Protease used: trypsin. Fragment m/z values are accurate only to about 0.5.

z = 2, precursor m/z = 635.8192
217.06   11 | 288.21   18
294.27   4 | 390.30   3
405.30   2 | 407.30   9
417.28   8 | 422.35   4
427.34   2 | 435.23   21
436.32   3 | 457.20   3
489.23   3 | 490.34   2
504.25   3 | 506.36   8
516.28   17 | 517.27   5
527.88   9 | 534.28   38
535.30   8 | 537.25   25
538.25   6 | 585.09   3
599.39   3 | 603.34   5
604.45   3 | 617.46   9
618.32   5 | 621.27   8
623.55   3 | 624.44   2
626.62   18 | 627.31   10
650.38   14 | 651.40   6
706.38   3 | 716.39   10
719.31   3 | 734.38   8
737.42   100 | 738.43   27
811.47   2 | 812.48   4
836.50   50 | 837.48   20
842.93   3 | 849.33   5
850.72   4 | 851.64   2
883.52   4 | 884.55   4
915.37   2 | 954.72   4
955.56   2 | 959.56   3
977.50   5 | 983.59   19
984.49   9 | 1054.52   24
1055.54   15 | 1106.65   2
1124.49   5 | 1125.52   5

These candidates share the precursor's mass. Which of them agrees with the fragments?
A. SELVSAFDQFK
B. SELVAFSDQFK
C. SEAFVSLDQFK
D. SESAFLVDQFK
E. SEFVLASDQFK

C

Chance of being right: 99%
Explained peaks: 737.42 y6; 836.50 y7; 534.28 b5; 738.43 y6 M+1; 537.25 y4; 1054.52 y9; 435.23 b4; 837.48 y7 M+1; 983.59 y8; 288.21 b3; 626.62 precursor-H2O++; 516.28 b5-H2O; 1055.54 y9 M+1; 650.38 y5; 217.06 b2; 716.39 b7-H2O; 984.49 y8 M+1; 407.30 a4; 527.88 y9++; 734.38 b7; 535.30 b5 M+1; 417.28 b4-H2O; 621.27 b6; 651.40 y5 M+1; 538.25 y4 M+1; 977.50 b9; 1124.49 b10; 849.33 b8; 603.34 b6-H2O; 517.27 b5-H2O M+1; 422.35 y3; 294.27 y2; 719.31 y6-H2O; 706.38 a7; 436.32 b4 M+1; 959.56 b9-H2O; 405.30 y3-NH3; 1106.65 b10-H2O